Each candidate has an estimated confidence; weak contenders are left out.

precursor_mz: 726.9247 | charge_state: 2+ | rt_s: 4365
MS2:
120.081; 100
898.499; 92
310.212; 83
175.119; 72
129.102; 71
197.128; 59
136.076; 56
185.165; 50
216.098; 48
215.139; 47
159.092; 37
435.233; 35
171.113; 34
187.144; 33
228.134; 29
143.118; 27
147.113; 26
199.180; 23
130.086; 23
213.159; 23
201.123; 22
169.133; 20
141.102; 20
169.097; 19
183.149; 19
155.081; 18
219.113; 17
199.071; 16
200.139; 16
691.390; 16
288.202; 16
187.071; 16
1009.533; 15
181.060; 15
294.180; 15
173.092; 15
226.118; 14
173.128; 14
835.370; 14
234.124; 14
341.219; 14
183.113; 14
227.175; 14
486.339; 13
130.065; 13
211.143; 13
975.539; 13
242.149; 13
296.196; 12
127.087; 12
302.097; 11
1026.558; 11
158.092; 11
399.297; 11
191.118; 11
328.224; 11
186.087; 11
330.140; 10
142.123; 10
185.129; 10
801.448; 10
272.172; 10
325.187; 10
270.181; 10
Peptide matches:
#1 LTLVQPGEEVVLR (confidence 0.99)
Chemical formula: C65H113N17O20
Calculated monoisotopic mass: 1451.8348 Da
Precursor error: +0.0 ppm
Matched intensity: 32%
Backbone bonds with an ion: 8 of 12
Measured neutral mass: 1451.835 Da
Marked peaks: 175.119 y1, 288.202 y2, 486.339 y4, 801.448 y7, 898.499 y8, 1026.558 y9, 215.139 b2, 328.224 b3, 158.092 y1-17, 1009.533 y9-17, 197.128 b2-18, 310.212 b3-18, 187.144 a2, 325.187 VQP internal, 341.219 LVQ internal

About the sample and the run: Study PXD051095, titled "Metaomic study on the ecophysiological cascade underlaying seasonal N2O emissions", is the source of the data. Sample conditions: organism: wastewater treatment plant microbial community; extract: total protein, tryptic peptides. Digest: trypsin. Spectra were acquired by HCD fragmentation; the instrument was Q Exactive Plus.